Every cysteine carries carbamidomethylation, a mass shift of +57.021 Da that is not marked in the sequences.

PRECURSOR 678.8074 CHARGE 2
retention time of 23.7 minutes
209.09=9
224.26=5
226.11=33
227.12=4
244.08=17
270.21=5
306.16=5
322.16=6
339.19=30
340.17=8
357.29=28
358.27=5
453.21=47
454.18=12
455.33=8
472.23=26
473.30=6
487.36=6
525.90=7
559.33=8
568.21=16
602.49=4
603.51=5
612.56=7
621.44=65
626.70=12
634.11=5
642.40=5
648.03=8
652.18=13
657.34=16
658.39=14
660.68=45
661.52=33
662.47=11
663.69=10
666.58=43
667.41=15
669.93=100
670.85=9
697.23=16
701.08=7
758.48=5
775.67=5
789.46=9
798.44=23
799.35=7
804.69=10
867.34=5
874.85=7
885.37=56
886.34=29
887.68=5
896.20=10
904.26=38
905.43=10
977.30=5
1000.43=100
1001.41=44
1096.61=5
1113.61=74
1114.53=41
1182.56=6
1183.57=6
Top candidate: DKLDSTEDFMR, probability 99%
Explained intensity: 67%
Backbone bonds with an ion: 10 of 10
Organism: Trypanosoma brucei
Peak annotations: y2 at 306.16, y3 at 453.21, y4 at 568.21, y5 at 697.23, y6 at 798.44, y7 at 885.37, y8 at 1000.43, y9 at 1113.61, y10++ at 621.44, b2 at 244.08, b3 at 357.29, b4 at 472.23, b5 at 559.33, b7 at 789.46, b8 at 904.26, b10 at 1182.56, y7-H2O at 867.34, b2-H2O at 226.11, b3-H2O at 339.19, b6-H2O at 642.40, precursor-H2O++ at 669.93, b3 13C at 358.27, b4 13C at 473.30, y6 13C at 799.35, b8 13C at 905.43, y8 13C at 1001.41, y9 13C at 1114.53

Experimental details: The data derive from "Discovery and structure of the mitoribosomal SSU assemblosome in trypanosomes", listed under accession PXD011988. The origin of the sample is Trypanosoma brucei brucei TREU927. Sample details: strain: TREU927; material: affinity-purified mitoribosomal small subunit assembly intermediate. The digestion used trypsin. Mass spectrometer used: LTQ Orbitrap Elite. The fragment scans are low resolution (about ±0.5 m/z).